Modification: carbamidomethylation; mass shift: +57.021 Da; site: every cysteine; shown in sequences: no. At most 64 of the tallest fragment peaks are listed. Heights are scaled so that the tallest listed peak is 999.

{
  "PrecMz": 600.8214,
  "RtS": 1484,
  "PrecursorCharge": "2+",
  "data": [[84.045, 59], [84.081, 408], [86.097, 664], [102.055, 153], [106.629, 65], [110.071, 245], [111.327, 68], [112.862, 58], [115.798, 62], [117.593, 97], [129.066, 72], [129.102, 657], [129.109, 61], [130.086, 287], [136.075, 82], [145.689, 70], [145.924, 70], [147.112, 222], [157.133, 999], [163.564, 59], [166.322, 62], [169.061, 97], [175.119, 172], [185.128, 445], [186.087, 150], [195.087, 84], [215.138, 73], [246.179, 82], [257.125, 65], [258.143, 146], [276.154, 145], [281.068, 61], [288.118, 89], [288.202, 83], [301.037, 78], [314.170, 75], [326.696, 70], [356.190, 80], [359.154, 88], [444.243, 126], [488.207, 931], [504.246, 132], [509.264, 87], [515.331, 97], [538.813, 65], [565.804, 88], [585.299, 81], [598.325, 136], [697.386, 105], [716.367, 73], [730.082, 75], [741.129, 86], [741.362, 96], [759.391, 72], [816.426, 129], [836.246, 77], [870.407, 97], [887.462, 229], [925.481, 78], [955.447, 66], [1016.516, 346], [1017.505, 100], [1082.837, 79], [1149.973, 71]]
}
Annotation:
  147.112 y1 +K
  276.154 y2 +E
  504.246 y4 +PM
  816.426 y7 +GRV
  887.462 y8 +A
  444.243 y8^2+
  1016.516 y9 +E
  185.128 b2 +AL
  314.170 b3 +E
  598.325 b6 +AGR
  697.386 b7 +V
  925.481 b9 +PM
  129.102 y1-H2O
  130.086 y1-NH3
  258.143 y2-H2O
  585.299 y5-H2O
  157.133 a2
  129.066 AG internal
  84.045 imm(E-H2O)
  84.081 imm(K-NH3)
  86.097 imm(L/I)
  102.055 imm(E)
Interpretation: ALEAGRVPMEK
Confidence: almost certain, 99%
Calculated monoisotopic mass: 1199.6332 Da
Intensity explained: 56%
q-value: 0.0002
Taxon: Nitrospira moscoviensis
Neutral mass: 1199.628 Da

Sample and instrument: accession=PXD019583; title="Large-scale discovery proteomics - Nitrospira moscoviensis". Species of origin: Nitrospira moscoviensis. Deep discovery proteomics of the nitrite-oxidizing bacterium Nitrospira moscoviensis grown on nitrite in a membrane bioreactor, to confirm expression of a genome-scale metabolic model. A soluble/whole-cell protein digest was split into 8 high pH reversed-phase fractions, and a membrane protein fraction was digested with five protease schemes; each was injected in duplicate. Experimental condition: run type: fraction series; strain: M-1; genome: NZ_CP011801.1; material: cells; medium: NOB mineral salts medium with nitrite; setting: membrane bioreactor, steady state; extract: soluble protein fraction, high pH reversed-phase fractionated; fraction: high pH fraction 3. Enzymatic digestion was performed using trypsin. The measurements were made on Q Exactive.